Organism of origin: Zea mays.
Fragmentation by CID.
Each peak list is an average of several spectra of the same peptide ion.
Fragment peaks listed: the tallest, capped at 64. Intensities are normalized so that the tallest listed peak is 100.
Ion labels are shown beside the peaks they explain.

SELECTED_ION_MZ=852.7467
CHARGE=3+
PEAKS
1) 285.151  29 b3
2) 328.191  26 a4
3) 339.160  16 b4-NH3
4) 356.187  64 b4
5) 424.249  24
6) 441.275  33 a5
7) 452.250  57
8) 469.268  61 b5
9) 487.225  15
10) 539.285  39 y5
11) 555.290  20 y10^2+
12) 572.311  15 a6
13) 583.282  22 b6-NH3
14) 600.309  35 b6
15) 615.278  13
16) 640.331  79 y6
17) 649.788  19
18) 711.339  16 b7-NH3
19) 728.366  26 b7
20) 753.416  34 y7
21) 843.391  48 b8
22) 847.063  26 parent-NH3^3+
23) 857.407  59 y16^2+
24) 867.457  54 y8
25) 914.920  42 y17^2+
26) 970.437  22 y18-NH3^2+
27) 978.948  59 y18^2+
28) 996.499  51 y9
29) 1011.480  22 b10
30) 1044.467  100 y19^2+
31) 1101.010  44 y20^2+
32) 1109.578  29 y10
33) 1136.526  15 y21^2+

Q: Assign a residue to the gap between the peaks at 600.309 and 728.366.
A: Taking the difference yields 128.057, in agreement with glutamine (Q), residue mass 128.059.

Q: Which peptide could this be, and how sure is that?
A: LGNALMQDPAMSSMLENLTSPAHK
Confidence: near certain, 99%
Other possibilities: none found

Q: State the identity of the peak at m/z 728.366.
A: m/z 728.366 = b7; the first 7 residues (LGNALMQ), charge 1+.